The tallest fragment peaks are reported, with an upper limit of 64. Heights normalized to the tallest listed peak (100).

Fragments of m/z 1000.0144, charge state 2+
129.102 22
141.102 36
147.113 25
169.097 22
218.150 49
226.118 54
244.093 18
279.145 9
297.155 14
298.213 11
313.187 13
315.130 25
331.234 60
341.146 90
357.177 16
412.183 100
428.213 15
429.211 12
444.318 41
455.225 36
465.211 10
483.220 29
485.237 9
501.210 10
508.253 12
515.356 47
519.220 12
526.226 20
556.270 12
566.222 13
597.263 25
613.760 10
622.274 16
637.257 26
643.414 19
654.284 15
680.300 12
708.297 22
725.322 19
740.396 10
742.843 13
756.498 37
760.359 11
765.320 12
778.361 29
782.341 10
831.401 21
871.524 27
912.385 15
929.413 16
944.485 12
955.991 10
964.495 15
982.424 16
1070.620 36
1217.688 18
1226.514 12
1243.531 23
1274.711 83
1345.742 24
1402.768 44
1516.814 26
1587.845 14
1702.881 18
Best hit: APQDANGAGFAQDLQALLAK, probability 99%
Modified residues: none
Calculated monoisotopic mass: 1998.0171 Da
Precursor mass error: -1.4 ppm
Matched intensity: 86%
Precursor neutral mass: 1998.014 Da
Residues whose order the peaks leave open: A11-Q12
Peak labels:
y1 147.113
y2 218.150
y3 331.234
y4 444.318
y5 515.356
y6 643.414
y7 756.498
y8 871.524
y10 1070.620
y11 1217.688
y12 1274.711
y13 1345.742
y14 1402.768
y15 1516.814
y16 1587.845
y17 1702.881
y19(2+) 964.495
b2 169.097
b3 297.155
b4 412.183
b5 483.220
b6 597.263
b7 654.284
b8 725.322
b9 782.341
b10 929.413
b13 1243.531
y1-H2O 129.102
y19-NH3(2+) 955.991
b3-H2O 279.145
b5-H2O 465.211
b7-NH3 637.257
b8-NH3 708.297
b9-NH3 765.320
b10-NH3 912.385
b13-NH3 1226.514
a2 141.102
a5 455.225
internal PQ 226.118
internal QD 244.093
internal ALL 298.213
internal LQA 313.187
internal QDA 315.130
internal PQD 341.146
internal QDL 357.177
internal AQDL 428.213
internal QDLQ 485.237
internal PQDAN 526.226

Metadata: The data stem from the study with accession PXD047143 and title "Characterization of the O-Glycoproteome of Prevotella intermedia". Derived from Prevotella intermedia ATCC 25611 = DSM 20706. Experimental condition: strain: ATCC 25611. The digestion used trypsin. Which instrument? Orbitrap Fusion Lumos.